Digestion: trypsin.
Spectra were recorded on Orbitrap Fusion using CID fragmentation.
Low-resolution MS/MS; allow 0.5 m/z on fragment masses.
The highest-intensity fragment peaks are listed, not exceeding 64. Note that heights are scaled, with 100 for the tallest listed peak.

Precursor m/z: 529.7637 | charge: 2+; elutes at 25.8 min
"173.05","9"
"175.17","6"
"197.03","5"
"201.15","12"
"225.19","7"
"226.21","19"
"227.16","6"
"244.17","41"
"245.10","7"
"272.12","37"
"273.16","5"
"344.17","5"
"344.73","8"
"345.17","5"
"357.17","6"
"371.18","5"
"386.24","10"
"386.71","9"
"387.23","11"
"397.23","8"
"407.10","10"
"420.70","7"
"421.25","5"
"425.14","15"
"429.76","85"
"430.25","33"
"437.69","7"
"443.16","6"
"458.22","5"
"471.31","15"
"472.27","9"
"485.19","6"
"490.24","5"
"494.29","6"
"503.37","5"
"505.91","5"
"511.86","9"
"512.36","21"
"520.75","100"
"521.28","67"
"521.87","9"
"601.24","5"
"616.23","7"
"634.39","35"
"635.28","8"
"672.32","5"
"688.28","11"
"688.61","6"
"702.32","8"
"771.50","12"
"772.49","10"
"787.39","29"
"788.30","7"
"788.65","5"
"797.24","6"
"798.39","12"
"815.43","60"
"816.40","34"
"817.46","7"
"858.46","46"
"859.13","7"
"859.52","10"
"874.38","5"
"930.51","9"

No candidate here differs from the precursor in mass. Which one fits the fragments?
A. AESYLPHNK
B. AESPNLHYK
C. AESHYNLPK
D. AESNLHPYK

Option: C; peptide: AESHYNLPK. Matched ions (b and y): 7 for A, 6 for B, 13 for C and 7 for D.

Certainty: 99%
Peak annotations: 244.17 (y2), 357.17 (y3), 471.31 (y4), 634.39 (y5), 771.50 (y6), 386.24 (y6++), 858.46 (y7), 429.76 (y7++), 494.29 (y8++), 201.15 (b2), 425.14 (b4), 702.32 (b6), 815.43 (b7), 226.21 (y2-H2O), 407.10 (b4-H2O), 798.39 (b7-NH3), 173.05 (a2), 397.23 (a4), 787.39 (a7), 520.75 (precursor-H2O++), 635.28 (y5 isotope), 816.40 (b7 isotope)